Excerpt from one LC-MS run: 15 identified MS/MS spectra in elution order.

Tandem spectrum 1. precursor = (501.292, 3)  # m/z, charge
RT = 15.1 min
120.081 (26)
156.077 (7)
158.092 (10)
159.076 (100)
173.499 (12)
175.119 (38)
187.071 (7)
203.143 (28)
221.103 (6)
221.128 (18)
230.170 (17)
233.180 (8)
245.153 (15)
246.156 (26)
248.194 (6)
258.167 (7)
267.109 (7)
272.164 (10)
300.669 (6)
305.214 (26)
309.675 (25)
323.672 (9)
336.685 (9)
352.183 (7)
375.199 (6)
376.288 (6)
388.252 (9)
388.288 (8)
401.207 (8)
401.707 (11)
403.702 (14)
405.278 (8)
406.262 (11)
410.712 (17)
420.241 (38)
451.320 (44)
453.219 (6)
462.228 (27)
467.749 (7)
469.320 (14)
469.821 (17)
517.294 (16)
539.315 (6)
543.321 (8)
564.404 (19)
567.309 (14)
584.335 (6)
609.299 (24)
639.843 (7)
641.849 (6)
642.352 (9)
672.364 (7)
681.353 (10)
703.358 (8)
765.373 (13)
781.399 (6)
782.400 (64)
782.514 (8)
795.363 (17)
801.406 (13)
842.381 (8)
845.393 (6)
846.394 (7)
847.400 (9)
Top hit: [+304.2071]-THEEHLK[+304.2071]
Match probability: 90%
Mods: a TMTpro tag on the N-terminus and a TMTpro tag on K7; Theoretical neutral mass: 1500.8546 Da; Bond coverage: 6 of 6
Annotated peaks:
272.164	b2++
305.214	whole tag
336.685	b3++
401.207	b4++
406.262	b1+
451.320	y1+
543.321	b2+
564.404	y2+
672.364	b3+
801.406	b4+

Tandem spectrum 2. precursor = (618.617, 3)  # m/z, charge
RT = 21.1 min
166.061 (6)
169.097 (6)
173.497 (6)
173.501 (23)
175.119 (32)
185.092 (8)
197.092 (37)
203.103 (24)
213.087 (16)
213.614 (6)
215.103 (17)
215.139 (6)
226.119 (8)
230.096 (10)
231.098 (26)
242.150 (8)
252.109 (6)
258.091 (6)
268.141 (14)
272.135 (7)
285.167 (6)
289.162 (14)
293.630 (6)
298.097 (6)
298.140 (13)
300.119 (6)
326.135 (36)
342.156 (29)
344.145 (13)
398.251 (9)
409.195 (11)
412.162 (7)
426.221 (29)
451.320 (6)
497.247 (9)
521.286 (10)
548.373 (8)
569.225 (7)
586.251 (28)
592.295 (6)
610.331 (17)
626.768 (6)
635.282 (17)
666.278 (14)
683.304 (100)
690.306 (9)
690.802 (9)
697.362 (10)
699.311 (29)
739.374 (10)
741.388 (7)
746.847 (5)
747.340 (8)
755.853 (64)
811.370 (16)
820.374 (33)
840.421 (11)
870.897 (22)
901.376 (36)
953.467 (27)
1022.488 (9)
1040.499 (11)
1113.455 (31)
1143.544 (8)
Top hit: [+42.0106]-ATELQRPDSMPC[+57.0215]HNR
Match probability: 99%
Mods: acetylation on the N-terminus and carbamidomethylation on C12; Theoretical neutral mass: 1852.8309 Da; Bond coverage: 13 of 14
Annotated peaks:
175.119	y1+
185.092	internal-PD-CO
197.092	b2-H2O+
203.103	internal-TE-CO
213.087	internal-PD
213.614	y3++
215.103	b2+
230.096	internal-PC[+57.0215]-CO
231.098	internal-TE
242.150	internal-LQ
252.109	internal-HN
258.091	internal-PC[+57.0215]
272.135	y2-NH3+
285.167	internal-QR
289.162	y2+
293.630	y4++
298.097	internal-C[+57.0215]H
300.119	internal-PDS
326.135	b3-H2O+
342.156	y5++
344.145	b3+
398.251	internal-LQR
409.195	y3-NH3+
426.221	y3+
497.247	internal-QRPD
569.225	y4-NH3+
586.251	y4+
626.768	y10-NH3++
635.282	y10++
666.278	y5-NH3+
683.304	y5+
690.306	y11-H2O++
690.802	y11-NH3++
699.311	y11++
741.388	b6+
746.847	y12-H2O++
747.340	y12-NH3++
755.853	y12++
811.370	y13-H2O++
820.374	y13++
870.897	y14++
901.376	y7+
953.467	b8+
1022.488	b9-H2O+
1040.499	b9+
1113.455	y9+

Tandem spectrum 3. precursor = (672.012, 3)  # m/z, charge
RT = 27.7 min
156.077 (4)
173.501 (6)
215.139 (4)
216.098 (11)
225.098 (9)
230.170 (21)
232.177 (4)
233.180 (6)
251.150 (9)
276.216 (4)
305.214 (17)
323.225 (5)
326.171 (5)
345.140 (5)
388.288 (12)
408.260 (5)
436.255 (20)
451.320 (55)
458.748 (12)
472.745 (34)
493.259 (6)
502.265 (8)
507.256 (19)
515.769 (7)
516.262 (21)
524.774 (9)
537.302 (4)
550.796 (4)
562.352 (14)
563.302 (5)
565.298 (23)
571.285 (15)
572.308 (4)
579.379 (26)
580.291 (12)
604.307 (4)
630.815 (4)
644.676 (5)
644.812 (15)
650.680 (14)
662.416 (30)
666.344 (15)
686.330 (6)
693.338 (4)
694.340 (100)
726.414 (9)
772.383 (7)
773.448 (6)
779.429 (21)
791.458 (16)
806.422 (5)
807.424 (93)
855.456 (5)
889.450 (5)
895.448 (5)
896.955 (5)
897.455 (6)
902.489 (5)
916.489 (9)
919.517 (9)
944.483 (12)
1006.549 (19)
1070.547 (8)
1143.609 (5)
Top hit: [+304.2071]-MEELHSQEM[+15.9949]QK[+304.2071]
Match probability: 99%
Mods: a TMTpro tag on the N-terminus, oxidation on M9 and a TMTpro tag on K11; Theoretical neutral mass: 2013.0156 Da; Bond coverage: 10 of 10
Annotated peaks:
216.098	internal-SQ
225.098	internal-HS
251.150	internal-LH
305.214	whole tag
345.140	internal-SQE
408.260	a1+
436.255	b1+
451.320	y1+
472.745	b5++
507.256	b6-H2O++
516.262	b6++
537.302	a2+
562.352	y2-NH3+
565.298	b2+
571.285	b7-H2O++
572.308	y7-CH4SO++
579.379	y2+
580.291	b7++
604.307	y7++
644.812	b8++
650.680	parent-CH4SO+++
662.416	y3-CH4SO+
694.340	b3+
726.414	y3+
779.429	a4+
791.458	y4-CH4SO+
807.424	b4+
855.456	y4+
916.489	a5+
919.517	y5-CH4SO+
944.483	b5+
1006.549	y6-CH4SO+
1070.547	y6+
1143.609	y7-CH4SO+

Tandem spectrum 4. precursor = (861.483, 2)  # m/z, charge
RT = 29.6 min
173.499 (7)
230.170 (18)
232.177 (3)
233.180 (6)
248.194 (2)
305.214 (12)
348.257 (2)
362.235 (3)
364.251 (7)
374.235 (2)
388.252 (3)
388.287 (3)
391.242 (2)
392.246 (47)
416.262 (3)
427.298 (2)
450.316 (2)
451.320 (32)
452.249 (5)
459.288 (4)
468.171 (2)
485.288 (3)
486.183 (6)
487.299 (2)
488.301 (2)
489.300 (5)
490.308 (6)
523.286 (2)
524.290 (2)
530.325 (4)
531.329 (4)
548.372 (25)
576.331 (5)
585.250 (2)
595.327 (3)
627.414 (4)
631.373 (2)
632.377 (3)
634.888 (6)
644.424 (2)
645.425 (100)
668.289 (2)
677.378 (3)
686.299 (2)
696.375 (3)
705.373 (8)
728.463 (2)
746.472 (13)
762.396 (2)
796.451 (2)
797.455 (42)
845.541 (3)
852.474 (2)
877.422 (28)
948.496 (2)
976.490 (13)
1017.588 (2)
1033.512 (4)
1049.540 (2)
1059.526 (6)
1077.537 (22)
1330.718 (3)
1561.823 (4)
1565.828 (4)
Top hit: [+304.2071]-SPSEGDVTPPK[+304.2071]
Match probability: 99%
Mods: a TMTpro tag on the N-terminus and a TMTpro tag on K11; Theoretical neutral mass: 1720.9493 Da; Bond coverage: 10 of 10
Annotated peaks:
305.214	whole tag
364.251	a1+
392.246	b1+
451.320	y1+
486.183	internal-PSEGD
489.300	b2+
548.372	y2+
576.331	b3+
585.250	internal-PSEGDV
627.414	y3-H2O+
645.425	y3+
677.378	a4+
705.373	b4+
728.463	y4-H2O+
746.472	y4+
762.396	b5+
845.541	y5+
852.474	parent-H2O++
877.422	b6+
948.496	a7+
976.490	b7+
1017.588	y7+
1049.540	a8+
1059.526	b8-H2O+
1077.537	b8+
1330.718	y10+

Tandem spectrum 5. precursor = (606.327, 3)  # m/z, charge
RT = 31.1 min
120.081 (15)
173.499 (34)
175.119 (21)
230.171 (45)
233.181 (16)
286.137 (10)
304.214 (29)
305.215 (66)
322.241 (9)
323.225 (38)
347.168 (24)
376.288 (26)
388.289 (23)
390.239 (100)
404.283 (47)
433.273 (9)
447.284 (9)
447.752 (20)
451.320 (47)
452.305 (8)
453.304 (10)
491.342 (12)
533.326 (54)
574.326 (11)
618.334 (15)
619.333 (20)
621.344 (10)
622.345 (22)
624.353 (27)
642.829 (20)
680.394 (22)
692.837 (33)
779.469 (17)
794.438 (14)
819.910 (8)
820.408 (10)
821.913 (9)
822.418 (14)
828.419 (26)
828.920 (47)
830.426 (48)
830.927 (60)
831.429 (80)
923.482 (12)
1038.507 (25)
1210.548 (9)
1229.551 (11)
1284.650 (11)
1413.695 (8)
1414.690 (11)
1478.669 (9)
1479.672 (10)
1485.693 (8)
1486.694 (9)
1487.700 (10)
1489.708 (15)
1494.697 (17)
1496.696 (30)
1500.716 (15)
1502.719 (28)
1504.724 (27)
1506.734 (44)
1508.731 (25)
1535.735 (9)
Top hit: [+304.2071]-VEFNEDGDRK[+304.2071]
Match probability: 99%
Mods: a TMTpro tag on the N-terminus and a TMTpro tag on K10; Theoretical neutral mass: 1815.9612 Da; Bond coverage: 8 of 9
Annotated peaks:
120.081	imm(F)
304.214	y2++
305.215	whole tag
376.288	a1+
390.239	y4++
404.283	b1+
447.752	y5++
451.320	y1+
533.326	b2+
642.829	y8++
680.394	b3+
779.469	y4+
794.438	b4+
923.482	b5+
1038.507	b6+
1210.548	b8+
1284.650	y8+
1413.695	y9+
1414.690	y9+ iso1

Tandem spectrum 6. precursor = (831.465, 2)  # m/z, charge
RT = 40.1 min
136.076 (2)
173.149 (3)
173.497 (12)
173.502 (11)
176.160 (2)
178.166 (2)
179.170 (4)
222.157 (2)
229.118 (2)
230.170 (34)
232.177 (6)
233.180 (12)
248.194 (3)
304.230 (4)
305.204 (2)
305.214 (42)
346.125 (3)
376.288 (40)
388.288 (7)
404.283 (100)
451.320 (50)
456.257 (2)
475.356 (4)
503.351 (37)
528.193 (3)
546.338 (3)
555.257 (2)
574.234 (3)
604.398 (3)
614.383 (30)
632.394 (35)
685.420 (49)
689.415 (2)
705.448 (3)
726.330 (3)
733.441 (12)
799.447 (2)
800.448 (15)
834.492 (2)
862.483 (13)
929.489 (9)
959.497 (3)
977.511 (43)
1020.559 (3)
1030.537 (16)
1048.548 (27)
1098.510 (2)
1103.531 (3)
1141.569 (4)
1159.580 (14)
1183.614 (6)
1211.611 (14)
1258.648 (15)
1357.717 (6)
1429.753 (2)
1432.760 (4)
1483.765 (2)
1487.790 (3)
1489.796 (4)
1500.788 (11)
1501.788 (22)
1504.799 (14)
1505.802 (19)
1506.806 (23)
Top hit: [+304.2071]-VVETEDAYK[+304.2071]
Match probability: 99%
Mods: a TMTpro tag on the N-terminus and a TMTpro tag on K9; Theoretical neutral mass: 1660.9169 Da; Bond coverage: 8 of 8
Annotated peaks:
136.076	imm(Y)
229.118	internal-VE
305.214	whole tag
346.125	internal-TED
376.288	a1+
404.283	b1+
451.320	y1+
475.356	a2+
503.351	b2+
604.398	a3+
614.383	y2+
632.394	b3+
685.420	y3+
705.448	a4+
733.441	b4+
800.448	y4+
834.492	a5+
862.483	b5+
929.489	y5+
959.497	b6-H2O+
977.511	b6+
1020.559	a7+
1030.537	y6+
1048.548	b7+
1141.569	y7-H2O+
1159.580	y7+
1183.614	a8+
1211.611	b8+
1258.648	y8+

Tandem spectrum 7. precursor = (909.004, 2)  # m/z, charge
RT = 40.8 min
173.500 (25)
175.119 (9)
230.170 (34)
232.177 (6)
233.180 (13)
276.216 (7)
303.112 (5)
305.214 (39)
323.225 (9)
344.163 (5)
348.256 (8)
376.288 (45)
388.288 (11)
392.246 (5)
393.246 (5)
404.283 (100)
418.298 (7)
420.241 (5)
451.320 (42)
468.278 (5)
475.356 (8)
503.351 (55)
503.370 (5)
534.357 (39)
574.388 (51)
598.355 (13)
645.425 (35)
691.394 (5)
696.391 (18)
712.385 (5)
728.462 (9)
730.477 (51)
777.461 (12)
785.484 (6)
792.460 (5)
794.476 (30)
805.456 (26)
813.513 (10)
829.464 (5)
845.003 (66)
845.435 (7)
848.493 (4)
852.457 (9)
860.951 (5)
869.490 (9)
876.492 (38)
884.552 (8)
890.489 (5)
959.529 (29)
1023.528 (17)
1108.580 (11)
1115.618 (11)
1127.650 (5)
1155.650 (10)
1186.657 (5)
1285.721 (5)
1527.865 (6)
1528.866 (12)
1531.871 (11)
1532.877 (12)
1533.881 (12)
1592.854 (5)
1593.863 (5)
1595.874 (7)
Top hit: [+304.2071]-VVAAC[+57.0215]AM[+15.9949]PVM[+15.9949]K[+304.2071]
Match probability: 99%
Mods: a TMTpro tag on the N-terminus, carbamidomethylation on C5, oxidation on M7, oxidation on M10 and a TMTpro tag on K11; Theoretical neutral mass: 1815.9906 Da; Bond coverage: 9 of 10
Annotated peaks:
303.112	internal-AAC[+57.0215]
305.214	whole tag
344.163	internal-M[+15.9949]PV
376.288	a1+
404.283	b1+
451.320	y1+
475.356	a2+
503.351	b2+
534.357	y2-CH4SO+
574.388	b3+
598.355	y2+
645.425	b4+
730.477	y4-CH4SO+
777.461	a5+
794.476	y4+
805.456	b5+
848.493	a6+
876.492	b6+
959.529	b7-CH4SO+
1023.528	b7+
1108.580	y7-CH4SO+
1155.650	b9-CH4SO+

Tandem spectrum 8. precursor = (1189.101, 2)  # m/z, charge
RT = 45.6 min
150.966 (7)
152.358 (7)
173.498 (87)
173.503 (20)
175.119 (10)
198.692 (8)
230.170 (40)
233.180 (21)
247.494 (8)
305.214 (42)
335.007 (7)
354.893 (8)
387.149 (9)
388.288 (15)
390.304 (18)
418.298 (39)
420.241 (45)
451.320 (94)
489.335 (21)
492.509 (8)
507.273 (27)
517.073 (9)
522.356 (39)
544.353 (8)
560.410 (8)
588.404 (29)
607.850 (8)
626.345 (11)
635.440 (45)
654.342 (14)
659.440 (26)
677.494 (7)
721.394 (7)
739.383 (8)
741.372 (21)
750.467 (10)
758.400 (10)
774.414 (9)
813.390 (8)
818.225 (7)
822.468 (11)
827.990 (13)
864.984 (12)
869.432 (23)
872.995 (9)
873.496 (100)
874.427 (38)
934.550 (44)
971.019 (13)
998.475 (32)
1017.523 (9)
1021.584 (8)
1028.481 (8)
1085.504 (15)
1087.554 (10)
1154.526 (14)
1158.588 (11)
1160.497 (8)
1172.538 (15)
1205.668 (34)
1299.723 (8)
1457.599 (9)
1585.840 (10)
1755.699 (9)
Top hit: [+304.2071]-DSFSQESSPSSPSDLAK[+304.2071]
Match probability: 99%
Mods: a TMTpro tag on the N-terminus and a TMTpro tag on K17; Theoretical neutral mass: 2376.1942 Da; Bond coverage: 14 of 16
Annotated peaks:
305.214	whole tag
387.149	internal-SPSD
420.241	b1+
451.320	y1+
507.273	b2+
522.356	y2+
626.345	a3+
635.440	y3+
654.342	b3+
741.372	b4+
750.467	y4+
869.432	b5+
934.550	y6+
998.475	b6+
1021.584	y7+
1085.504	b7+
1154.526	b8-H2O+
1172.538	b8+
1205.668	y9+

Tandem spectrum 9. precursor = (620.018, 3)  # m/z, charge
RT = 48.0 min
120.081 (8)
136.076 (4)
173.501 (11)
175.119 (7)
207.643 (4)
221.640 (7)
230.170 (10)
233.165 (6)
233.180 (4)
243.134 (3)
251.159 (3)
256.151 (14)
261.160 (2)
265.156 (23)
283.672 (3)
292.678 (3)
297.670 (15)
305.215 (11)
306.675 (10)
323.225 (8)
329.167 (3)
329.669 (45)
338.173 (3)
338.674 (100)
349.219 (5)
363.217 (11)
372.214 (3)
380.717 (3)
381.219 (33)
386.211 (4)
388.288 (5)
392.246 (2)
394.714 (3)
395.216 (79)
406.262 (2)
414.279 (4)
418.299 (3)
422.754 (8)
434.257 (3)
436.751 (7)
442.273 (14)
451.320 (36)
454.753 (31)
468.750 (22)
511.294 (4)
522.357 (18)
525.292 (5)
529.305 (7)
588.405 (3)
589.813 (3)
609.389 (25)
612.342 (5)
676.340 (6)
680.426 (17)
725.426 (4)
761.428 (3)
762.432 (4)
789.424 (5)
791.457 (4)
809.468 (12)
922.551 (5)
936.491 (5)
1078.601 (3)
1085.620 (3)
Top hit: [+304.2071]-HSM[+15.9949]LFIEASAK[+304.2071]
Match probability: 99%
Mods: a TMTpro tag on the N-terminus, oxidation on M3 and a TMTpro tag on K11; Theoretical neutral mass: 1857.0316 Da; Bond coverage: 10 of 10
Annotated peaks:
120.081	imm(F)
221.640	b1++
233.165	internal-LF-CO
243.134	internal-IE
256.151	b2-H2O++
261.160	internal-LF
265.156	b2++
305.215	whole tag
329.669	b3-H2O++
338.674	b3++
386.211	b4-H2O++
395.216	b4++
414.279	a1+
442.273	b1+
451.320	y1+
468.750	b5++
511.294	b2-H2O+
522.357	y2+
525.292	b6++
529.305	b2+
589.813	b7++
609.389	y3+
612.342	b3-CH4SO+
676.340	b3+
680.426	y4+
725.426	b4-CH4SO+
761.428	a4+
789.424	b4+
791.457	y5-H2O+
809.468	y5+
922.551	y6+
936.491	b5+

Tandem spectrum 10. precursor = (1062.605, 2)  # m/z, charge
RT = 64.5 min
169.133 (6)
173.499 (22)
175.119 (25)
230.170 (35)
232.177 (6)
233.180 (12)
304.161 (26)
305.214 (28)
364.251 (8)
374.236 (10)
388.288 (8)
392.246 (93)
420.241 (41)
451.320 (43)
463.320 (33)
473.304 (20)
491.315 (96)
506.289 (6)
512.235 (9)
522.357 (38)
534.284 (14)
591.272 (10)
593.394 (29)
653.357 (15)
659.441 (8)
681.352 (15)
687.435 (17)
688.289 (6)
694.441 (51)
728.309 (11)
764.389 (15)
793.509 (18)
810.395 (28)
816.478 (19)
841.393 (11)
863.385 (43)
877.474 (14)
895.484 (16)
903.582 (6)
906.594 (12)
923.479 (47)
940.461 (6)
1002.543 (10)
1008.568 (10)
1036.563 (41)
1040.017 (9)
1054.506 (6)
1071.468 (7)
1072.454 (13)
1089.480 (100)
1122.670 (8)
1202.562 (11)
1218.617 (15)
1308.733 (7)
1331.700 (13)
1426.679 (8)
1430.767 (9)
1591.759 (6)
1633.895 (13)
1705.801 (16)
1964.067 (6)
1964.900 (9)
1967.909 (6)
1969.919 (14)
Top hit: [+304.2071]-SVPVEGESELVTAAK[+304.2071]
Match probability: 99%
Mods: a TMTpro tag on the N-terminus and a TMTpro tag on K15; Theoretical neutral mass: 2123.1971 Da; Bond coverage: 11 of 14
Annotated peaks:
305.214	whole tag
364.251	a1+
392.246	b1+
451.320	y1+
463.320	a2+
473.304	b2-H2O+
491.315	b2+
512.235	internal-PVEGE
522.357	y2+
593.394	y3+
659.441	a4+
687.435	b4+
694.441	y4+
793.509	y5+
816.478	b5+
906.594	y6+
1002.543	b7+
1122.670	y8+
1218.617	b9+
1308.733	y10+
1331.700	b10+
1430.767	b11+
1633.895	y13+

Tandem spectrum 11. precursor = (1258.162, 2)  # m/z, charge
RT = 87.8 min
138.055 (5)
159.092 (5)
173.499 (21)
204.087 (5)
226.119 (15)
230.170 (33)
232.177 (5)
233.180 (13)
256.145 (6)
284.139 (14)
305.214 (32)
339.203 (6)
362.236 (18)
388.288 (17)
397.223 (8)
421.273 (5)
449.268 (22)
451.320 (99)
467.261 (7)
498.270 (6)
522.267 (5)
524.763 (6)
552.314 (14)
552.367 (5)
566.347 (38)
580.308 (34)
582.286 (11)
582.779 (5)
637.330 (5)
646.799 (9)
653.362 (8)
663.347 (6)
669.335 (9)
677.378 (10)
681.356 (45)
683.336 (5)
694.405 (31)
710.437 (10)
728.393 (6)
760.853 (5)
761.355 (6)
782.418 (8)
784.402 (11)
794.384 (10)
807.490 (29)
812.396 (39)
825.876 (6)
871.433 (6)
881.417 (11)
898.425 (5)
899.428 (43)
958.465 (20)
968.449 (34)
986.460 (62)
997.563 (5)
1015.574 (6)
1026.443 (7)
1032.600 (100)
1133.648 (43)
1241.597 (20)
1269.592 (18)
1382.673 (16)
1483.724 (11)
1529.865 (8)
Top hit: [+304.2071]-GSMTMSSPWITPQLQDK[+304.2071]
Match probability: 99%
Mods: a TMTpro tag on the N-terminus and a TMTpro tag on K17; Theoretical neutral mass: 2514.3108 Da; Bond coverage: 14 of 16
Annotated peaks:
159.092	imm(W)
226.119	internal-PQ
256.145	internal-PW-CO
284.139	internal-PW
305.214	whole tag
339.203	internal-PQL
362.236	b1+
397.223	internal-PWI
421.273	a2+
449.268	b2+
451.320	y1+
467.261	internal-PQLQ
498.270	internal-PWIT
552.314	a3+
566.347	y2+
580.308	b3+
582.286	internal-PQLQD
653.362	a4+
663.347	b4-H2O+
677.378	y3-NH3+
681.356	b4+
694.405	y3+
784.402	a5+
794.384	b5-H2O+
807.490	y4+
812.396	b5+
871.433	a6+
881.417	b6-H2O+
899.428	b6+
958.465	a7+
968.449	b7-H2O+
986.460	b7+
1015.574	y6-NH3+
1032.600	y6+
1133.648	y7+
1241.597	a9+
1269.592	b9+
1382.673	b10+
1483.724	b11+
1529.865	y10+

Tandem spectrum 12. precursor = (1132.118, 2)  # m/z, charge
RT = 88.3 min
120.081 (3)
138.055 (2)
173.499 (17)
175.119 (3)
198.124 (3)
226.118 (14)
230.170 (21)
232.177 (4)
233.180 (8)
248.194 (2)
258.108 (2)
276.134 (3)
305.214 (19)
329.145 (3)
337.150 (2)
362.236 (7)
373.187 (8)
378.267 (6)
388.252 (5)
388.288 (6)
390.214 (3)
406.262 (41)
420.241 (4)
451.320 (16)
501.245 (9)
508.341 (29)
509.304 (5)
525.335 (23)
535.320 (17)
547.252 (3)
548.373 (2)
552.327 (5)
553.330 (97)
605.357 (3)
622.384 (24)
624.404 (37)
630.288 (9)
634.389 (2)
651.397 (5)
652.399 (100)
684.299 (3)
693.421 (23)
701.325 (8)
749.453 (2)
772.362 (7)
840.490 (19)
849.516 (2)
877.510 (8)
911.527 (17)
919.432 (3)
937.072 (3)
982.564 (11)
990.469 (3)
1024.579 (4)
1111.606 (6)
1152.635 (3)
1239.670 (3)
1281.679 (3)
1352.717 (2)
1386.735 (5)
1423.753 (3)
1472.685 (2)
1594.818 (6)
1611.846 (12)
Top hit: [+304.2071]-TFVPQFQEAAFANGK[+304.2071]
Match probability: 99%
Mods: a TMTpro tag on the N-terminus and a TMTpro tag on K15; Theoretical neutral mass: 2262.2294 Da; Bond coverage: 14 of 14
Annotated peaks:
120.081	imm(F)
198.124	internal-PQ-CO
226.118	internal-PQ
258.108	internal-QE
276.134	internal-QF
305.214	whole tag
329.145	internal-QEA
373.187	internal-PQF
378.267	a1+
406.262	b1+
451.320	y1+
501.245	internal-PQFQ
508.341	y2+
525.335	a2+
535.320	b2-H2O+
553.330	b2+
605.357	y3-NH3+
622.384	y3+
624.404	a3+
630.288	internal-PQFQE
634.389	b3-H2O+
652.399	b3+
693.421	y4+
701.325	internal-PQFQEA
749.453	b4+
840.490	y5+
849.516	a5+
877.510	b5+
911.527	y6+
982.564	y7+
1024.579	b6+
1111.606	y8+
1152.635	b7+
1239.670	y9+
1281.679	b8+
1352.717	b9+
1386.735	y10+
1423.753	b10+
1594.818	y12-NH3+
1611.846	y12+

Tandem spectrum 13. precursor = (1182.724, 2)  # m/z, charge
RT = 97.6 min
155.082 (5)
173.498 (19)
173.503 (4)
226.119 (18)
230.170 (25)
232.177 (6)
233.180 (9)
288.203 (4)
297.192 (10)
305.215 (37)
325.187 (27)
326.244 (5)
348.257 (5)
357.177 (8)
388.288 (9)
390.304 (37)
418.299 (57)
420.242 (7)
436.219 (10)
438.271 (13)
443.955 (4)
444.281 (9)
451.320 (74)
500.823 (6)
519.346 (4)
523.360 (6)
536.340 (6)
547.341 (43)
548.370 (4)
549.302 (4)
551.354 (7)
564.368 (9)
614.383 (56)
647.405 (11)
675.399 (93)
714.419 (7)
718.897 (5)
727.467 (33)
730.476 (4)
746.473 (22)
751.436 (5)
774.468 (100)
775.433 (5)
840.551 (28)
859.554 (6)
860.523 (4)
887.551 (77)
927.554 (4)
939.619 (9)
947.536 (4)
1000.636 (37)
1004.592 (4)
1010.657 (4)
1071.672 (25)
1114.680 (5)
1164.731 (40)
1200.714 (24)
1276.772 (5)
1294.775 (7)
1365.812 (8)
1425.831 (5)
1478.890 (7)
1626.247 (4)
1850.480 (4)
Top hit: [+304.2071]-IEQVILAEPGAVLLYK[+304.2071]
Match probability: 99%
Mods: a TMTpro tag on the N-terminus and a TMTpro tag on K16; Theoretical neutral mass: 2363.4325 Da; Bond coverage: 14 of 15
Annotated peaks:
155.082	internal-PG
226.119	internal-PGA
305.215	whole tag
325.187	internal-PGAV
326.244	internal-VIL
357.177	internal-EQV
390.304	a1+
418.299	b1+
438.271	internal-PGAVL
451.320	y1+
519.346	a2+
547.341	b2+
551.354	internal-PGAVLL
614.383	y2+
647.405	a3+
675.399	b3+
727.467	y3+
746.473	a4+
774.468	b4+
840.551	y4+
859.554	a5+
887.551	b5+
939.619	y5+
1000.636	b6+
1010.657	y6+
1071.672	b7+
1164.731	y8+
1200.714	b8+
1425.831	b11+

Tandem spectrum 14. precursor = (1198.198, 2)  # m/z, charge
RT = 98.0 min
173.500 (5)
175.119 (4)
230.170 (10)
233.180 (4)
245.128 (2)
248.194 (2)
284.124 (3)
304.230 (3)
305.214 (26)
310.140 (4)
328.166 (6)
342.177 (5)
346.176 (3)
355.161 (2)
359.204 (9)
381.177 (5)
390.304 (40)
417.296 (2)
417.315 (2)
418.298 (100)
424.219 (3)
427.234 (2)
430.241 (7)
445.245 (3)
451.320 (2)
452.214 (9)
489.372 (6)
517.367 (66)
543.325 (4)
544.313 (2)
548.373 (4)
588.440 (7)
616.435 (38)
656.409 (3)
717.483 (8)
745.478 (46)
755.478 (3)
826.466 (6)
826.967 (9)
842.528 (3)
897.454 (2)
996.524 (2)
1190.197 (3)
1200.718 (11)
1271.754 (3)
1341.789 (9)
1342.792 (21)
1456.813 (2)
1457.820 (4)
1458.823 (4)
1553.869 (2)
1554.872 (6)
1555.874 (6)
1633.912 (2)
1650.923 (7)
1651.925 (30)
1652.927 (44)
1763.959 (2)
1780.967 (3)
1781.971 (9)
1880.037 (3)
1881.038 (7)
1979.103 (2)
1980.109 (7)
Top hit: [+304.2071]-IVVEPPDAAPFTVVLLAPSR
Match probability: 99%
Mods: a TMTpro tag on the N-terminus; Theoretical neutral mass: 2394.3847 Da; Bond coverage: 13 of 19
Annotated peaks:
175.119	y1+
245.128	internal-PF
284.124	internal-PDA
305.214	whole tag
310.140	internal-PPD
328.166	internal-PFT-H2O
342.177	y3-NH3+
346.176	internal-PFT
355.161	internal-PDAA
359.204	y3+
381.177	internal-PPDA
390.304	a1+
418.298	b1+
430.241	y4+
445.245	internal-PFTV
452.214	internal-PPDAA
489.372	a2+
517.367	b2+
543.325	y5+
544.313	internal-PFTVV
588.440	a3+
616.435	b3+
656.409	y6+
717.483	a4+
745.478	b4+
755.478	y7+
842.528	b5+
1341.789	y13+
1456.813	y14+
1553.869	y15+
1650.923	y16+

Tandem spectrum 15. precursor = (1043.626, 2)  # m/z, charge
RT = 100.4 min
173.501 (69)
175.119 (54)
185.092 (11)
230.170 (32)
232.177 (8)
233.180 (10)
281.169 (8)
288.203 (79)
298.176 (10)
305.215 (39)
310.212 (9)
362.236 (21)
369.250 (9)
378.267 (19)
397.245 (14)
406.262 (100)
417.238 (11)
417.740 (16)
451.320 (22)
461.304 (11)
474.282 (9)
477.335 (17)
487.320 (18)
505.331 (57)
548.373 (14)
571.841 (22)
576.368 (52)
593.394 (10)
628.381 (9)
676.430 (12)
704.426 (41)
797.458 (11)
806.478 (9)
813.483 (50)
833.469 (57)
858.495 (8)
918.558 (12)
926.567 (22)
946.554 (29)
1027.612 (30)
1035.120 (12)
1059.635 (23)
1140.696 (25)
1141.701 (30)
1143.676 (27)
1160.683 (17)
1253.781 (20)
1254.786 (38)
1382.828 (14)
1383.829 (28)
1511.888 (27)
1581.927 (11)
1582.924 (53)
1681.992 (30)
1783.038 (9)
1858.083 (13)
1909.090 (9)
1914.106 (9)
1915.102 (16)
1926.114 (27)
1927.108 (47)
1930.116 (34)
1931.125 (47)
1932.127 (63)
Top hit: [+304.2071]-TVAQELLTLPSLVELR
Match probability: 99%
Mods: a TMTpro tag on the N-terminus; Theoretical neutral mass: 2085.2370 Da; Bond coverage: 11 of 15
Annotated peaks:
175.119	y1+
185.092	internal-PS
288.203	y2+
298.176	internal-LPS
305.215	whole tag
378.267	a1+
397.245	internal-PSLV
406.262	b1+
477.335	a2+
487.320	b2-H2O+
505.331	b2+
548.373	a3+
576.368	b3+
676.430	a4+
704.426	b4+
813.483	y7+
833.469	b5+
918.558	a6+
926.567	y8+
946.554	b6+
1027.612	y9+
1035.120	parent-NH3++
1059.635	b7+
1140.696	y10+
1141.701	y10+ iso1
1160.683	b8+
1253.781	y11+
1382.828	y12+
1581.927	y14+

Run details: Source organism: Rattus norvegicus. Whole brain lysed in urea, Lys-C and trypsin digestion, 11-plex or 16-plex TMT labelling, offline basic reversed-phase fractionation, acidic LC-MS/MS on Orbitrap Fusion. Protein digestion was performed with trypsin. The measurements used Orbitrap Fusion as the mass spectrometer and HCD for fragmentation.